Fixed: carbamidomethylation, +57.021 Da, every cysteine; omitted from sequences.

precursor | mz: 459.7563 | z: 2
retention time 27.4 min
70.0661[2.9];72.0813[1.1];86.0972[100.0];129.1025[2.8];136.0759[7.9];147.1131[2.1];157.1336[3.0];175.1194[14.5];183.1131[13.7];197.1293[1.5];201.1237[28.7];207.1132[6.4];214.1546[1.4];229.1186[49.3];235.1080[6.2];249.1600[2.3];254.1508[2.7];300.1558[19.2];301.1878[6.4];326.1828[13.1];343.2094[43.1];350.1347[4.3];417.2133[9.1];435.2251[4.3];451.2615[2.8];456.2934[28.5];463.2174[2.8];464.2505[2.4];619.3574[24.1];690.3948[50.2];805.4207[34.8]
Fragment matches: 70.0661: imm P, 86.0972: imm L/I, 136.0759: imm Y, 175.1194: y(1), 201.1237: a(2), 207.1132: internal AY-CO, 229.1186: b(2), 235.1080: internal AY, 300.1558: b(3), 326.1828: y(3)-NH3, 343.2094: y(3), 350.1347: internal DAY, 435.2251: a(4), 456.2934: y(4), 463.2174: b(4), 619.3574: y(5), 690.3948: y(6), 805.4207: y(7)
Candidate peptides:
1. LDAYIPAR: firm
Theoretical neutral mass: 917.4971 Da; Cleavages seen: 6 of 7; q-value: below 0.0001; Stretches of unproven order: P6-A7

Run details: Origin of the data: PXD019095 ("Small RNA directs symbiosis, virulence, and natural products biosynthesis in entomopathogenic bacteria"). Material from Photorhabdus laumondii was analysed. Digested with trypsin. The instrument in this experiment was Q Exactive.